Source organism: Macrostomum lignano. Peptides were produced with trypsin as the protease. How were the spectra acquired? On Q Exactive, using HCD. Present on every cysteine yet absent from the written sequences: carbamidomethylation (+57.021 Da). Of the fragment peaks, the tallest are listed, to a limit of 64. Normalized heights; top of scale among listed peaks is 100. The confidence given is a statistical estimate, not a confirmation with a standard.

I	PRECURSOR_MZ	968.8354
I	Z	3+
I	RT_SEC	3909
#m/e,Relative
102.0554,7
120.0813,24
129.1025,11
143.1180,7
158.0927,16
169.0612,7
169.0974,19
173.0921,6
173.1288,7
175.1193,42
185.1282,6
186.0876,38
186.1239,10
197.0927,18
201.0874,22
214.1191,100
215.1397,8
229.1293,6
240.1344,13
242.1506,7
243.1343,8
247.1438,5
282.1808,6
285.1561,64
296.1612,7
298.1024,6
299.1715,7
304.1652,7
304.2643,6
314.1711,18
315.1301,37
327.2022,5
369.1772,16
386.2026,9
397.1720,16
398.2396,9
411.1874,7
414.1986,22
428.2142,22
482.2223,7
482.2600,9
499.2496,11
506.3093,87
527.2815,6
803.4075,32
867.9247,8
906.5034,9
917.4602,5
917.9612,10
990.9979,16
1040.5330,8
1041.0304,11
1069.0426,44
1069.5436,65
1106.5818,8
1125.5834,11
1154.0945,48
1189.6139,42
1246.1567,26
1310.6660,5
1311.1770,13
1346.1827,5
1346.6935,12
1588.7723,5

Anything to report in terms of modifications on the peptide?
Modifications to report: none.

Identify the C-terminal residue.
That is arginine (R).

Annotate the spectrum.
mz,ion
175.1193,y1
506.3093,y4
906.5034,y8
1106.5818,y10
803.4075,y14++
867.9247,y15++
917.4602,y16++
990.9979,y17++
1040.5330,y18++
1069.0426,y19++
1125.5834,y20++
1154.0945,y21++
1189.6139,y22++
1246.1567,y23++
1310.6660,y24++
214.1191,b2
285.1561,b3
414.1986,b4
527.2815,b5
158.0927,y1-NH3
229.1293,y2-NH3
1588.7723,y14-NH3
197.0927,b2-NH3
397.1720,b4-NH3
186.1239,a2
386.2026,a4
173.0921,int. AE-CO
185.1282,int. LA
186.0876,int. NA
201.0874,int. AE
215.1397,int. TL
242.1506,int. LAG
243.1343,int. EL
247.1438,int. VF
296.1612,int. AEL-H2O
299.1715,int. AGLG
304.1652,int. GVF
314.1711,int. AEL
315.1301,int. NAE
327.2022,int. GLGV
428.2142,int. NAEL
102.0554,imm E
120.0813,imm F
917.9612,y16++ isotope
1041.0304,y18++ isotope
1069.5436,y19++ isotope
1311.1770,y24++ isotope

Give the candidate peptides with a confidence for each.
#1 VNAELAGLGVFVEPMRDAETLADFLAR (99%)

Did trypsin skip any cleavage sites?
1 in total, after R16.

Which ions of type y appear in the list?
y1, y4, y8, y10, y14, y15, y16, y17, y18, y19, y20, y21, y22, y23 and y24.